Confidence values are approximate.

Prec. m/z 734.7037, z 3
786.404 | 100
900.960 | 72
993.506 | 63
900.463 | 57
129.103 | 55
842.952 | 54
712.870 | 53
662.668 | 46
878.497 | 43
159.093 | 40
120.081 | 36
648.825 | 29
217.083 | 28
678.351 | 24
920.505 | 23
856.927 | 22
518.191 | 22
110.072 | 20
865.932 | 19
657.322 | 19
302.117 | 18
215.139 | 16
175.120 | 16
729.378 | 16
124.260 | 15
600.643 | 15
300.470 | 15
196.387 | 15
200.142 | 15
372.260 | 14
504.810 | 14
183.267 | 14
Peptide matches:
  TDWDIFKSLAERFSEMAR: 90%
PTMs: none
Theoretical neutral mass: 2201.0575 Da
Mass error: +14.4 ppm
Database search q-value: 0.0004
Protein: nitrate reductase (quinone) (DEACI_1355, A0A8S0WF62)
Location: 811-828
Precursor neutral mass: 2201.089 Da
Stretches of unproven order: T1-D2, S8-A17
Interpreted peaks:
mz,ion
120.08,immonium F
159.09,immonium W
175.12,y_1
217.08,b_2
302.12,DW internal
518.19,b_4
600.64,y_15³⁺
648.83,y_11²⁺
662.67,y_16³⁺
712.87,y_12²⁺
786.40,y_13²⁺
842.95,y_14²⁺
900.46,y_15²⁺
900.96,y_15²⁺ M+1
993.51,y_16²⁺

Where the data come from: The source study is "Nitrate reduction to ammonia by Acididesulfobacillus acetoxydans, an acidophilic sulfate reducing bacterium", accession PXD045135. Material from Acididesulfobacillus acetoxydans was analysed. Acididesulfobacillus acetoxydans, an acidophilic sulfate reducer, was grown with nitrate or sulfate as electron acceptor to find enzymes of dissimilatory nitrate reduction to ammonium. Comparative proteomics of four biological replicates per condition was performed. Experimental condition: strain: DSM 29876; material: cells; medium: anoxic basal medium with glycerol and yeast extract; time: mid-exponential phase; treatment: nitrate as electron acceptor (20 mM nitrate). Peptides were produced with trypsin as the protease. Instrument and fragmentation method: Orbitrap Exploris 480, HCD.